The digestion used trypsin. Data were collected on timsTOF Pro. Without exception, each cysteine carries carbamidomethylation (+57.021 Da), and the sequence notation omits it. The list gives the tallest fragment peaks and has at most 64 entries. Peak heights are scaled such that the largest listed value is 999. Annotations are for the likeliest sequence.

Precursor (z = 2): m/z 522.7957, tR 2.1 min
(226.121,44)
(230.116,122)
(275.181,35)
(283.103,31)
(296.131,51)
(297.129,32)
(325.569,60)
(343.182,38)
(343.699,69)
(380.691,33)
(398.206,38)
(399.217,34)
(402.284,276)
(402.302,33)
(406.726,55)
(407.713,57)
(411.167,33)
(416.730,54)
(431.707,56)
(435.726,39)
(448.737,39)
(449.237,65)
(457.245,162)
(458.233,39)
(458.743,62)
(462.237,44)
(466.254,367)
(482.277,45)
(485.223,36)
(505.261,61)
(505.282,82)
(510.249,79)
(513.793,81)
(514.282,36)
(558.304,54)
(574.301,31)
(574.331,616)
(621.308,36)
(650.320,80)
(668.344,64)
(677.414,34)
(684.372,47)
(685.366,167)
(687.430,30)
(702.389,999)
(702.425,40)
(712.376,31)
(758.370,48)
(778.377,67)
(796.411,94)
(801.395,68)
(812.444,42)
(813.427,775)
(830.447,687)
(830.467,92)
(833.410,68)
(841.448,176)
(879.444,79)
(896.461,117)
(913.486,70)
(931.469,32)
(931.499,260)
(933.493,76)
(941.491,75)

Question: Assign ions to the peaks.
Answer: 702.39 = y6, 813.43 = y7-NH3, 830.45 = y7, 574.33 = y5, 466.25 = y8^2+, 402.28 = y3, 931.50 = y8, 685.37 = y6-NH3, 457.25 = y8-H2O^2+, 230.12 = internal TQ, 513.79 = parent-H2O^2+, 913.49 = y8-H2O, 406.73 = y7-H2O^2+, 684.37 = y6-H2O, 812.44 = y7-H2O, 343.18 = y6-NH3^2+, 514.28 = parent-NH3^2+

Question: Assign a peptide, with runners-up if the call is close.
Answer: ITQQGDKVR (secure)

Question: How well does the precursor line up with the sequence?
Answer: We calculate m/z 522.7935, so the error is +4.3 ppm.

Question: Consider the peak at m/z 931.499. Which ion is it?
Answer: m/z 931.499 is due to y8, that is, the last 8 residues (TQQGDKVR), charge 1+.

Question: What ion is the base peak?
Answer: Ion: y6. m/z: 702.389. Corresponds to the last 6 residues (QGDKVR), charge 1+.

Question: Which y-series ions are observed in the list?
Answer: y3, y5, y6, y7 and y8.